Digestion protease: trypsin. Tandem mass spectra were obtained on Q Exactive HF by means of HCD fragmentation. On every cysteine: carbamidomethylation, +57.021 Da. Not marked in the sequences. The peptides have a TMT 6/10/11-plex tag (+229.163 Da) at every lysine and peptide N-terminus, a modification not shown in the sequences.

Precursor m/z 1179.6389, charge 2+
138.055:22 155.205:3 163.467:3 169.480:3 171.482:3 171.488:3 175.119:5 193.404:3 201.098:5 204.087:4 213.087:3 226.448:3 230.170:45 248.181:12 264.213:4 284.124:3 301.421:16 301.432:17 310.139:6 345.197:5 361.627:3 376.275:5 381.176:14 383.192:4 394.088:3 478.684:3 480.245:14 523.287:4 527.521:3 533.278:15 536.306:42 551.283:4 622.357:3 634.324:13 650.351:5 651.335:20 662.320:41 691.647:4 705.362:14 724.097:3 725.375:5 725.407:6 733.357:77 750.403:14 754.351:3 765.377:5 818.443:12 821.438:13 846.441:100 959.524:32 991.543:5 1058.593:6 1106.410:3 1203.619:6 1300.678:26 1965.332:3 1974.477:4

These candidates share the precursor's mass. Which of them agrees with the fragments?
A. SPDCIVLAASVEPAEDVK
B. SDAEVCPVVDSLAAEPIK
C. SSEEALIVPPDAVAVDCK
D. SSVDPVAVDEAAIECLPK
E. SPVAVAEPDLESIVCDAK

Candidate C.

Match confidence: confident
Peaks accounted for: 846.44 (b6), 733.36 (b5), 230.17 (tag ion), 536.31 (y2), 662.32 (b4), 959.52 (b7), 1300.68 (y10), 651.34 (y3), 533.28 (b3), 480.25 (internal PPDAV), 381.18 (internal PPDA), 705.36 (a5), 750.40 (y4), 821.44 (y5), 634.32 (a4), 818.44 (a6), 1203.62 (y9), 310.14 (internal PPD), 1058.59 (b8), 991.54 (y7), 376.28 (y1), 383.19 (internal PDAV), 551.28 (internal PPDAVA), 284.12 (internal PDA), 213.09 (internal PD)